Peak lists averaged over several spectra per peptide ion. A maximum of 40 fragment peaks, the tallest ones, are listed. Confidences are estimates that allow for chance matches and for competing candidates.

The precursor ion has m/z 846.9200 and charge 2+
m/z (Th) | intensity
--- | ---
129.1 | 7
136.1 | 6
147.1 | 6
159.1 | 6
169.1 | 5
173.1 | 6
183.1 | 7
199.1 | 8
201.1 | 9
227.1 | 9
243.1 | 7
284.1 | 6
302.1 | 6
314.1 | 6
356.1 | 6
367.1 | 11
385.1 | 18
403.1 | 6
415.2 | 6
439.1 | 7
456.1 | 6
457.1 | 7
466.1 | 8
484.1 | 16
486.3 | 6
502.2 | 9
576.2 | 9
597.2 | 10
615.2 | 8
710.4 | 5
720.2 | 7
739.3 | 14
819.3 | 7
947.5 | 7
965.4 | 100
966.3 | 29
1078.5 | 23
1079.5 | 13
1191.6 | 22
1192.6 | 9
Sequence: EGDTVLLPEYGGSEVK
Probability: 0.99
Modified residues: none
Calculated mass: 1691.8254 Da
Matched intensity: 74%
Backbone bonds with an ion: 8 of 15
Order not fixed by the main ion series: E1-D3, P8-E9, G11-V15
Marked peaks: 147.1 [y1]; 576.2 [y6]; 739.3 [y7]; 965.4 [y9]; 1078.5 [y10]; 1191.6 [y11]; 302.1 [b3]; 403.1 [b4]; 502.2 [b5]; 615.2 [b6]; 129.1 [y1-H2O]; 947.5 [y9-H2O]; 169.1 [b2-H2O]; 284.1 [b3-H2O]; 385.1 [b4-H2O]; 484.1 [b5-H2O]; 597.2 [b6-H2O]; 710.4 [b7-H2O]; 159.1 [a2]; 136.1 [Y immonium]; 966.3 [y9 iso1]; 1079.5 [y10 iso1]; 1192.6 [y11 iso1]

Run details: The sample derives from Zea mays. Fragmentation method: HCD. Fragment tolerance: 0.5 m/z.